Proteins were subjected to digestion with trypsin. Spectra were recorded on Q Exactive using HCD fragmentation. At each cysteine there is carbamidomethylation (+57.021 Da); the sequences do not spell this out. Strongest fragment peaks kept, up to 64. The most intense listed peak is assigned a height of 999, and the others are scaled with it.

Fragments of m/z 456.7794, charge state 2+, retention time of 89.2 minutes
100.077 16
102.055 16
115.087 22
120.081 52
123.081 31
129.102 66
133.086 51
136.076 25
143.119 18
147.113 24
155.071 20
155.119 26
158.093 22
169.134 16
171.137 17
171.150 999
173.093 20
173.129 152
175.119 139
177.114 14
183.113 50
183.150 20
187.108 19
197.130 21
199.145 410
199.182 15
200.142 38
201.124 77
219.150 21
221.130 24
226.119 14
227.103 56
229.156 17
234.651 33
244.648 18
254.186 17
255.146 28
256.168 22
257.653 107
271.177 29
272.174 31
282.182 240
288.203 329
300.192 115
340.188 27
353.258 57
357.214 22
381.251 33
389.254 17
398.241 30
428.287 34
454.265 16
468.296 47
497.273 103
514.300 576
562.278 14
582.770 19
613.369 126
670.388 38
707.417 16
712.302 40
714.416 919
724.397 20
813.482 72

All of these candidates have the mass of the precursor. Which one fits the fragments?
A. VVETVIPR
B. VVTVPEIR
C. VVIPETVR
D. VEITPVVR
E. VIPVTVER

Best fit: B

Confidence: 0.99
Annotation: 102.055 (E immonium) | 158.093 (y1-NH3) | 169.134 (VP-CO internal) | 171.150 (a2) | 173.129 (VT-CO internal) | 175.119 (y1) | 183.113 (VT-H2O internal) | 197.130 (VP internal) | 199.145 (b2) | 201.124 (VT internal) | 227.103 (PE internal) | 257.653 (y4++) | 271.177 (y2-NH3) | 282.182 (b3-H2O) | 288.203 (y2) | 300.192 (b3) | 340.188 (PEI internal) | 381.251 (b4-H2O) | 398.241 (y7-H2O++) | 497.273 (y4-NH3) | 514.300 (y4) | 613.369 (y5) | 714.416 (y6) | 813.482 (y7)